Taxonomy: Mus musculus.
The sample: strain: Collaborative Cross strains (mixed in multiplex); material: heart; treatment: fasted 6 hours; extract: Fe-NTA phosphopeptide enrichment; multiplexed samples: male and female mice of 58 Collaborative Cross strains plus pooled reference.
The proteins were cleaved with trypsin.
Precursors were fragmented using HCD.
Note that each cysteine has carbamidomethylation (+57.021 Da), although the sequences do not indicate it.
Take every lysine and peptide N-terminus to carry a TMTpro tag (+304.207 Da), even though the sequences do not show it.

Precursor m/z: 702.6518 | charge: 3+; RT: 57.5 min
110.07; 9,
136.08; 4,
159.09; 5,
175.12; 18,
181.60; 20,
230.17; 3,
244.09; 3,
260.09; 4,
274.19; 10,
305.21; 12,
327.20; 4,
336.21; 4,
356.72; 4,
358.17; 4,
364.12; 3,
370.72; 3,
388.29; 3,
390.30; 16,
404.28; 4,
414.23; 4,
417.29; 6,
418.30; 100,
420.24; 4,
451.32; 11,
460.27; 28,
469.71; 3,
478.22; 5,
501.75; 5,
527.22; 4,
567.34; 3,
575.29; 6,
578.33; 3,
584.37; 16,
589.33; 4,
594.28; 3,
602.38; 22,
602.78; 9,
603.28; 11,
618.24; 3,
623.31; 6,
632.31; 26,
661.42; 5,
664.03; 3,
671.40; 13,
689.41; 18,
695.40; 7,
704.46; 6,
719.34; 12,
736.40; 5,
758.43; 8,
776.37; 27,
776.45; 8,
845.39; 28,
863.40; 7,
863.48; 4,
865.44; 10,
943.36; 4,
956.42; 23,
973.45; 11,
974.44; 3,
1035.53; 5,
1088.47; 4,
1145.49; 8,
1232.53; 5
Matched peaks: 159.09 -> imm(W); 175.12 -> y1; 244.09 -> int DQ; 260.09 -> int SGD; 274.19 -> y2; 305.21 -> whole tag; 390.30 -> a1; 418.30 -> b1; 460.27 -> y3; 575.29 -> y4; 584.37 -> b3-18; 602.38 -> b3; 632.31 -> y5; 661.42 -> a4; 671.40 -> b4-18; 689.41 -> b4; 719.34 -> y6; 758.43 -> b5-18; 776.37 -> y7; 776.45 -> b5; 845.39 -> y8-98; 863.48 -> b6; 943.36 -> y8; 973.45 -> y9-98; 1035.53 -> b8; 1088.47 -> y10-98; 1145.49 -> y11-98; 1232.53 -> y12-98
Rank 1: LPSSSSGDQS[Phospho]GSGDWVR, 0.99
Mods: phosphorylation on S10
Elemental formula: C78[13C]7H134N23[15N]2O35P
Intensity explained: 67%
Bonds covered: 14 of 16
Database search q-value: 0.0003
Residues whose order the peaks leave open: P2-S3, G7-D8